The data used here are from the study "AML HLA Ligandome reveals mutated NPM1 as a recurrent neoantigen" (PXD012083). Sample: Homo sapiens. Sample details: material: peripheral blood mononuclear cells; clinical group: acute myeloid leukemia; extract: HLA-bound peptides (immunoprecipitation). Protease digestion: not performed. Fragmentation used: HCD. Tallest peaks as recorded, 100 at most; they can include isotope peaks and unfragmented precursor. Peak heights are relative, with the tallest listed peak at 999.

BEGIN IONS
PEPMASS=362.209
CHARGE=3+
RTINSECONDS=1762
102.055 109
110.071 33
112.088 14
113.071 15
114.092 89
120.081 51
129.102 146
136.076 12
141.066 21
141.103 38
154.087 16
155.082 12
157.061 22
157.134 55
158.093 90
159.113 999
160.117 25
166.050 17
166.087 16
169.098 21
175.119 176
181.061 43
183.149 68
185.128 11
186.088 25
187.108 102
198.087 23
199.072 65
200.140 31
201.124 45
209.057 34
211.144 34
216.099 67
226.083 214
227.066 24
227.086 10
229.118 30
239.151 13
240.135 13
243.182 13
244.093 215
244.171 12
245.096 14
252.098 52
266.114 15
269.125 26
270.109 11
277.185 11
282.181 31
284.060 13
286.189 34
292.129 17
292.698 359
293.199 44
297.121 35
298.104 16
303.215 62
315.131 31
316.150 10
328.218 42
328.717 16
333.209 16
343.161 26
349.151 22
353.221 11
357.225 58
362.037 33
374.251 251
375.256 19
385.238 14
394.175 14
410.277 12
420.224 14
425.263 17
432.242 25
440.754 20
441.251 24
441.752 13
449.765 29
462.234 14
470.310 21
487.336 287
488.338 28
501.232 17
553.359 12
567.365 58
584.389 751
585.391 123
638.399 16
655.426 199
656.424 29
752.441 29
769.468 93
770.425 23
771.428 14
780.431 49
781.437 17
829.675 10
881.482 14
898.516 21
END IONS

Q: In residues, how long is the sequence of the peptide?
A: It has 10 residues.

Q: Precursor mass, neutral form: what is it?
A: It comes to 1083.605 Da, via (m/z − 1.00728) × 3.

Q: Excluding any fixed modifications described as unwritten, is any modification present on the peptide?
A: Negative.

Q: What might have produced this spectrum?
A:
1. SVENAPLAKR, near certain

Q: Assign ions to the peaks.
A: 159.113 a2, 584.389 y5, 292.698 y5(2+), 487.336 y4, 374.251 y3, 244.093 int(EN), 226.083 int(EN-H2O), 655.426 y6, 175.119 y1, 585.391 y5+i, 102.055 Imm-E, 187.108 b2, 769.468 y7, 158.093 y1-NH3, 183.149 int(PL-CO), 216.099 int(EN-CO), 303.215 y2, 357.225 y3-NH3, 567.365 y5-NH3, 157.134 int(LA-CO), 201.124 int(VE-CO), 293.199 y5(2+)+i, 328.218 y6(2+), 297.121 int(ENA-H2O), 286.189 y2-NH3, 211.144 int(PL), 200.140 int(AK), 315.131 int(ENA), 282.181 int(APL), 229.118 int(VE), 752.441 y7-NH3, 656.424 y6+i, 488.338 y4+i, 343.161 int(VEN), 186.088 int(NA), 160.117 a2+i, 898.516 y8, 169.098 b2-H2O, 470.310 y4-NH3, 440.754 y8-H2O(2+), 375.256 y3+i, 501.232 b5, 638.399 y6-NH3, 328.717 y6(2+)+i, 881.482 y8-NH3, 385.238 y7(2+), 112.088 Imm-R-NH3, 245.096 int(EN)+i, 244.171 y4(2+), 410.277 int(PLAK), 185.128 int(LA), 353.221 int(APLA), 227.086 int(EN-H2O)+i, 316.150 b3

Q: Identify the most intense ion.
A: The annotation at m/z 159.113 is a2, which stands for the first 2 residues (SV), charge 1+, minus CO.